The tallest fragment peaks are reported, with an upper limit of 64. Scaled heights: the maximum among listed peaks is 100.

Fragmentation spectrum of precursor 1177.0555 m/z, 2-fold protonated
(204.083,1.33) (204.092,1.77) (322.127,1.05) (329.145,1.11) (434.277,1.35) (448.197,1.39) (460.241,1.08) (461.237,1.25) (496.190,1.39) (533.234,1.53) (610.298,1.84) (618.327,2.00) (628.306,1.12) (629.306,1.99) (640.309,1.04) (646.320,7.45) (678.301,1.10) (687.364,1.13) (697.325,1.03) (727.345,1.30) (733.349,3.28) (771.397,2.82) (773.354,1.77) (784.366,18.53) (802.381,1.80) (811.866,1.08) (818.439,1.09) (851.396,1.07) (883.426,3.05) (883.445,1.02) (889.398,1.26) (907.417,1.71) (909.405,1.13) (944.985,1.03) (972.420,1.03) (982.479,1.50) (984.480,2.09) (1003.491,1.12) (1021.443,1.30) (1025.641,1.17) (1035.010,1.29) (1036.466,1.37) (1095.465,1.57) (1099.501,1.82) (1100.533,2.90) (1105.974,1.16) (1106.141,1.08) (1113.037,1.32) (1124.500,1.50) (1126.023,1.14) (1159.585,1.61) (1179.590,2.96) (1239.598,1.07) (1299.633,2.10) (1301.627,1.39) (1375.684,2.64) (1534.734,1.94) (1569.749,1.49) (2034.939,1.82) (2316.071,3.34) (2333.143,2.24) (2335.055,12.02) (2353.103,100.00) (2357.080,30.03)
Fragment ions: 640.309 y5, 727.345 y6 +S, 784.366 y7 +G, 883.426 y8 +V, 984.480 y9 +T, 1099.501 y10 +D, 1299.633 y12 +SL, 460.241 b5, 646.320 b6 +W, 733.349 b7 +S, 907.417 b9 +SS, 1569.749 b15, 2034.939 y19-NH3, 628.306 b6-H2O, 802.381 b8-H2O, 889.398 b9-H2O, 1036.466 b10-H2O, 618.327 a6, 2353.103 p
Peptide candidates:
- ISTSAWSSSFSLDTVGSYGC[Propionamide]VK (firm)
PTMs: propionamide on C20
Elemental formula: C103H157N25O36S
Monoisotopic mass: 2352.0944 Da
Precursor mass error: +0.9 ppm
Intensity explained: 59%
Cleavages seen: 11 of 21
Protein: Intermembrane lipid transfer protein VPS13C (VPS13C, Q709C8)
Taxon: Homo sapiens
Precursor neutral mass: 2352.096 Da

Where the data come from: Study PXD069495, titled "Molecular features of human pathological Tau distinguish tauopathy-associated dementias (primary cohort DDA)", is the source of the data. Sample organism: Homo sapiens. Conditions of this sample: material: cerebral cortex; clinical group: chronic traumatic encephalopathy; extract: sarkosyl-insoluble fraction. Digestion was done with trypsin. Spectra from timsTOF Pro.